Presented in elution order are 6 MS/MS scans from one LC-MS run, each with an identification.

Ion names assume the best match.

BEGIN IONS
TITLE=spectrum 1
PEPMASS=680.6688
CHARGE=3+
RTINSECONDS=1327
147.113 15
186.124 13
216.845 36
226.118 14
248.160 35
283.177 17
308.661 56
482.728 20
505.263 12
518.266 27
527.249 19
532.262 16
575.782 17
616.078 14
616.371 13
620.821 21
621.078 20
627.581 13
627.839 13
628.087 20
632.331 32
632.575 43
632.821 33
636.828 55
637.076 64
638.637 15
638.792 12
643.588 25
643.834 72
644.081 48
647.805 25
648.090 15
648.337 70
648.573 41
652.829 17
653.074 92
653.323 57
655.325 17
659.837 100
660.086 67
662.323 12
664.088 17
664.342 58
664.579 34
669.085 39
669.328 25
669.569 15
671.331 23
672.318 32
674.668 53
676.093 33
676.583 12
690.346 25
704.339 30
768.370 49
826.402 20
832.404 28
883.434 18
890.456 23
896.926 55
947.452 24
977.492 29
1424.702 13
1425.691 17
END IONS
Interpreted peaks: 147.113 is y1 | 248.160 is y2 | 505.263 is y4 | 890.456 is y8 | 977.492 is y9 | 669.328 is y13(2+) | 1424.702 is y14 | 308.661 is b5(2+) | 482.728 is b9(2+) | 532.262 is b10(2+) | 575.782 is b11(2+) | 647.805 is b13(2+) | 704.339 is b14(2+) | 768.370 is b15(2+) | 832.404 is b16(2+) | 896.926 is b17(2+) | 947.452 is b18(2+) | 638.792 is b13-H2O(2+) | 674.668 is precursor-H2O(3+)
First choice: RRSTDSSSSVSGSLQQETK (99%)
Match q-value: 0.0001

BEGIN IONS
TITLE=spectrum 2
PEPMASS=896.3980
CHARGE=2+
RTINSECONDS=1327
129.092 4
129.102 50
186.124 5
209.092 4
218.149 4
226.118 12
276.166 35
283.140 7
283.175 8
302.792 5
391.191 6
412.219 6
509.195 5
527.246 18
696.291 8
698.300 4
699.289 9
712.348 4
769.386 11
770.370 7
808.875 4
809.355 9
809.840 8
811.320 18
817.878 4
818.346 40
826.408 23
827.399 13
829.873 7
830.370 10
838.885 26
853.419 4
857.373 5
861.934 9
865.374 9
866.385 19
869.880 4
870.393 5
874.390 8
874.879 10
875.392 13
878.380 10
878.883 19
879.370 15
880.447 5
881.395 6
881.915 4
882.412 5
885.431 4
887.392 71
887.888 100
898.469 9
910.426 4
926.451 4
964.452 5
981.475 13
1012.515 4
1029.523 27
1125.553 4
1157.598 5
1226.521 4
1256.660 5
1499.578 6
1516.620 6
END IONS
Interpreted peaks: 276.166 is y2 | 391.191 is y3 | 981.475 is y8 | 838.885 is y14(2+) | 696.291 is b6 | 811.320 is b7 | 1516.620 is b13 | 809.355 is b14(2+) | 964.452 is y8-NH3 | 829.873 is y14-H2O(2+) | 830.370 is y14-NH3(2+) | 1499.578 is b13-NH3 | 887.392 is precursor-H2O(2+) | 887.888 is precursor-NH3(2+)
First choice: DSYSSRDYPSSRDTR (90%)
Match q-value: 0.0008

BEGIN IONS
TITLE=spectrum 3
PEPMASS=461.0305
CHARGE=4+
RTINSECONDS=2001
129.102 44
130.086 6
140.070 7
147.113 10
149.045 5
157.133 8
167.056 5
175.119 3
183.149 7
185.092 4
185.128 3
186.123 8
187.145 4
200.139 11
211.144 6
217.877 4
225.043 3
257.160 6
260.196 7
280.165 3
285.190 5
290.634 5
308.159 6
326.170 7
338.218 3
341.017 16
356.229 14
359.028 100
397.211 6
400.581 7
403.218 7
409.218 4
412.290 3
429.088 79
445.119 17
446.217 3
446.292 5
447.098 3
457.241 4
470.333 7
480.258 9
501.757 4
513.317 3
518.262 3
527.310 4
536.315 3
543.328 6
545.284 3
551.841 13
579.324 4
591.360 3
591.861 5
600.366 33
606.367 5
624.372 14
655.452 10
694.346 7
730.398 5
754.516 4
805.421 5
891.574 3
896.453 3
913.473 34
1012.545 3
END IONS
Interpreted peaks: 147.113 is y1 | 260.196 is y2 | 187.145 is y3(2+) | 470.333 is y4 | 655.452 is y6 | 754.516 is y7 | 891.574 is y8 | 446.292 is y8(2+) | 551.841 is y10(2+) | 600.366 is y11(2+) | 400.581 is y11(3+) | 129.102 is y1-H2O | 130.086 is y1-NH3 | 543.328 is y10-NH3(2+) | 326.170 is b3-H2O | 397.211 is b4-H2O | 624.372 is b6-H2O | 285.190 is internal-VGK | 412.290 is internal-LAKV | 446.217 is internal-PPNH | 545.284 is internal-PPNHV
First choice: ETLAKVPPNHVGKPLLK (99%)
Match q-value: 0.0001

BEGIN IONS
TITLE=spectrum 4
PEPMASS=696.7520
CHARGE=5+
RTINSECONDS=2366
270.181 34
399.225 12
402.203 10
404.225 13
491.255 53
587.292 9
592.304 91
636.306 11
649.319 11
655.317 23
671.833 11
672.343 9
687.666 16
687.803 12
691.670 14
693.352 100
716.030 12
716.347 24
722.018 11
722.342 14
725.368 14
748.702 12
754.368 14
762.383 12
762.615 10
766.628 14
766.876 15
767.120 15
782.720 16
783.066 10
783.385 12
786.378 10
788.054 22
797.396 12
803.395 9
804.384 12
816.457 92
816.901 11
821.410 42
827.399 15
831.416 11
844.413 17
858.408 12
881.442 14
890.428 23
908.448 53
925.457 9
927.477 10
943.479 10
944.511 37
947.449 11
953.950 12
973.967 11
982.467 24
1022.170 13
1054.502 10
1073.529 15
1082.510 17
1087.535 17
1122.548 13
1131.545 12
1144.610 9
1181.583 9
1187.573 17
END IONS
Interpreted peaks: 404.225 is y3 | 491.255 is y4 | 592.304 is y5 | 693.352 is y6 | 821.410 is y7 | 908.448 is y8 | 270.181 is b3 | 399.225 is b4 | 1181.583 is b22(2+) | 788.054 is b22(3+) | 803.395 is y7-H2O | 804.384 is y7-NH3 | 402.203 is y7-H2O(2+) | 890.428 is y8-H2O | 827.399 is y15-NH3(2+) | 1087.535 is b20-NH3(2+)
First choice: VVAEPQAQRVQEGKDSSHLMNGPISQTTSQTR (90%)
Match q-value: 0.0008

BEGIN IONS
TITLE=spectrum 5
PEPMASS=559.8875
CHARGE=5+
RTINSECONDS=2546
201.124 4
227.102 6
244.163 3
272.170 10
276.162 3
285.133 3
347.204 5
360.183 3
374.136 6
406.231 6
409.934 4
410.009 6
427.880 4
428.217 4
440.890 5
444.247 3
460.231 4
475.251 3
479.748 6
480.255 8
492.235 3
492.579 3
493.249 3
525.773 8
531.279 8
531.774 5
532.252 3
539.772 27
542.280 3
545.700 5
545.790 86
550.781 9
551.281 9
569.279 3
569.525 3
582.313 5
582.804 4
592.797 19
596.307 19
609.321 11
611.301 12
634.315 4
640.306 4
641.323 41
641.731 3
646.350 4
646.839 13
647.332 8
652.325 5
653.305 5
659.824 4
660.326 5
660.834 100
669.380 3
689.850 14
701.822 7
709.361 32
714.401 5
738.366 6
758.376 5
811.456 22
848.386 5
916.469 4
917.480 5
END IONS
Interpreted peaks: 714.401 is y5 | 811.456 is y6 | 406.231 is y6(2+) | 479.748 is y7(2+) | 592.797 is y9(2+) | 641.323 is y10(2+) | 427.880 is y10(3+) | 689.850 is y11(2+) | 460.231 is y11(3+) | 738.366 is y12(2+) | 492.579 is y12(3+) | 475.251 is b9(2+) | 539.772 is b10(2+) | 360.183 is b10(3+) | 596.307 is b11(2+) | 660.834 is b12(2+) | 440.890 is b12(3+) | 709.361 is b13(2+) | 609.321 is y10-CH4SO(2+) | 652.325 is b12-NH3(2+) | 227.102 is internal-EP | 374.136 is internal-PEM(+15.99) | 428.217 is y10(3+)+i
First choice: VPDRGGRPNEIEPPPPEM(+15.99)PPWQKR (90%)
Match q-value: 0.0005

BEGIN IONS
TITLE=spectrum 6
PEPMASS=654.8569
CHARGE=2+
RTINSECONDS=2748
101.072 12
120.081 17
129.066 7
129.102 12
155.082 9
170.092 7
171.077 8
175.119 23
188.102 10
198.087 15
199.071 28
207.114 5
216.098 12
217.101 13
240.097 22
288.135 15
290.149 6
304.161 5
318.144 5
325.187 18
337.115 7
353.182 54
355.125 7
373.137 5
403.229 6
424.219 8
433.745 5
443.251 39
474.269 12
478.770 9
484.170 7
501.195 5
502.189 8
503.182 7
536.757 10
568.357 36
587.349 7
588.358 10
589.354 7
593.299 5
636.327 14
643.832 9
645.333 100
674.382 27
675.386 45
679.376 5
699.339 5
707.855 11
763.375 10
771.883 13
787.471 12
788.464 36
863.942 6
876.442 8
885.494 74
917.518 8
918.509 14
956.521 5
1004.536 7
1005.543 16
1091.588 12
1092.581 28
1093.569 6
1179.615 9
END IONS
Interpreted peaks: 175.119 is y1 | 568.357 is y5 | 885.494 is y8 | 443.251 is y8(2+) | 478.770 is y9(2+) | 240.097 is b2 | 353.182 is b3 | 424.219 is b4 | 325.187 is a3 | 318.144 is internal-PGY | 101.072 is imm. Q
First choice: (-17.03)-QQLAPGYPKAPR (90%)
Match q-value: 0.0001
Probable second peptide in the scan: QSSSEISLAVER (2+, m/z 653.34): 216.098 is b2 | 304.161 is y2 | 403.229 is y3 | 474.269 is y4 | 587.349 is y5 | 674.382 is y6 | 787.471 is y7

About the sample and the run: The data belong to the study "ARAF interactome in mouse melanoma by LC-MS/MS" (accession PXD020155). Material from Mus musculus was analysed. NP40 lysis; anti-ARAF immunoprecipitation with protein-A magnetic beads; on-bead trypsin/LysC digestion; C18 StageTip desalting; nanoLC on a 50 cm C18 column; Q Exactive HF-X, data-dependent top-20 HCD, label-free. Enzyme: trypsin. The measurements used Q Exactive HF-X as the mass spectrometer and HCD for fragmentation.